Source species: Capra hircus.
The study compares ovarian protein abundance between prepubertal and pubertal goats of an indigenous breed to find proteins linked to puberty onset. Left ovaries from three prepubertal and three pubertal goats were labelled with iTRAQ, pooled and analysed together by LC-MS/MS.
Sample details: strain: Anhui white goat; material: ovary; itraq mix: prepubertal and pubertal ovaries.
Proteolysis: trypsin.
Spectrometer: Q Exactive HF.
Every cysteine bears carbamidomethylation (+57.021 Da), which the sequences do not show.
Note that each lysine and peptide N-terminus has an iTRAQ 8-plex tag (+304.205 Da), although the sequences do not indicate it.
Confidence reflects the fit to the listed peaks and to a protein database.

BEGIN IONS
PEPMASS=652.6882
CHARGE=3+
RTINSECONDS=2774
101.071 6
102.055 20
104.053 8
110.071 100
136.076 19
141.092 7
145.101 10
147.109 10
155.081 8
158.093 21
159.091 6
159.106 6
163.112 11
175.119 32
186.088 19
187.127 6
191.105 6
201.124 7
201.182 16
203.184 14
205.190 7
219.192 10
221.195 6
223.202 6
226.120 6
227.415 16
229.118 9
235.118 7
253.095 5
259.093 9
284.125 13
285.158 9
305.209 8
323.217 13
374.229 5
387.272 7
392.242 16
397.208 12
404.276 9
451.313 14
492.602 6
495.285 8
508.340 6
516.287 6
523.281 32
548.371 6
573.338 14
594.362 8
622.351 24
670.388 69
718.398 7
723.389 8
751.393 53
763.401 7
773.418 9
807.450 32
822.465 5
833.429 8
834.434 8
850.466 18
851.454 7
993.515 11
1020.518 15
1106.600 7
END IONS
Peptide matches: {"SMVEVLADHPGELVR": "confident, 99%"}
Mods: only the fixed ones; Elemental formula: C78[13C]7H142N23[15N]O26S; Calculated monoisotopic mass: 1955.0453 Da; Matched intensity: 60%; Cleavages seen: 11 of 14; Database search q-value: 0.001; Observed mass: 1955.043 Da; Order taken from the database: A7-D8, G11-E12, L13-V14
Explained peaks: 175.119 = y1; 387.272 = y3; 573.338 = y5; 670.388 = y6; 807.450 = y7; 993.515 = y9; 1106.600 = y10; 392.242 = b1; 523.281 = b2; 622.351 = b3; 751.393 = b4; 850.466 = b5; 158.093 = y1-NH3; 495.285 = a2; 594.362 = a3; 155.081 = internal-PG; 201.124 = internal-VE-CO; 229.118 = internal-VE; 235.118 = internal-HP; 253.095 = internal-DH; 284.125 = internal-PGE; 397.208 = internal-PGEL; 102.055 = E immonium; 104.053 = M immonium; 110.071 = H immonium